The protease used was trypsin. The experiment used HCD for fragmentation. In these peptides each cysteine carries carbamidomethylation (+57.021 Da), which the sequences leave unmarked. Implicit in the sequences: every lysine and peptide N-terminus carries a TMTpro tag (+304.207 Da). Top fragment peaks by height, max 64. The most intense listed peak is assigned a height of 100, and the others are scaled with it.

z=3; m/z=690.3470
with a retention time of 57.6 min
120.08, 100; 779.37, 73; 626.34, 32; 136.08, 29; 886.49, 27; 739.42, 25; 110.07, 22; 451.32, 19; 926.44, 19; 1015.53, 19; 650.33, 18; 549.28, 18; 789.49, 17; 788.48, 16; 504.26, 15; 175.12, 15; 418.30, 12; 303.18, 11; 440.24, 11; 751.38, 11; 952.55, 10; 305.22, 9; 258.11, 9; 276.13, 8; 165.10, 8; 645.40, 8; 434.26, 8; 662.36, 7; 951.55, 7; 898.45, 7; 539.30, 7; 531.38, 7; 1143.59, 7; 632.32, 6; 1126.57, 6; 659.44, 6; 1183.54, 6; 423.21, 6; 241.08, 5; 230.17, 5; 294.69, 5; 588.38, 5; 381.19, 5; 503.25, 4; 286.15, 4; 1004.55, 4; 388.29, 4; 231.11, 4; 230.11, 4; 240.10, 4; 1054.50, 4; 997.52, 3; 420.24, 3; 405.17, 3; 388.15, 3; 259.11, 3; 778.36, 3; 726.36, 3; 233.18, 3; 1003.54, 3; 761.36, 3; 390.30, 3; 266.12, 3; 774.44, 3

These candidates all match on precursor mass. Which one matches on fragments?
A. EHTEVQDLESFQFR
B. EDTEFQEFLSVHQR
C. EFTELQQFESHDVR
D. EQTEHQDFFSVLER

EDTEFQEFLSVHQR, labeled B.

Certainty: confident, 99%
Annotated peaks:
* 120.08 = Imm-F
* 779.37 = b4
* 626.34 = y5
* 886.49 = y7
* 739.42 = y6
* 110.07 = Imm-H
* 926.44 = b5
* 1015.53 = y8
* 650.33 = b3
* 549.28 = b2
* 175.12 = y1
* 303.18 = y2
* 440.24 = y3
* 751.38 = a4
* 305.22 = cleaved tag
* 258.11 = internal QE
* 276.13 = internal FQ
* 434.26 = b1
* 898.45 = a5
* 539.30 = y4
* 1143.59 = y9
* 632.32 = b3-H2O
* 1126.57 = y9-NH3
* 1183.54 = b7
* 423.21 = y3-NH3
* 286.15 = y2-NH3
* 230.11 = internal QE-CO
* 240.10 = internal QE-H2O
* 1054.50 = b6
* 997.52 = y8-H2O
* 405.17 = internal EFQ
* 761.36 = b4-H2O
* 266.12 = internal HQ
Probably mixed in: ILQEYITQEGHK/3 at m/z 689.73, with y1 451.32, b2 531.38, y2 588.38, y3 645.40, b3 659.44, b4 788.48, b5 951.55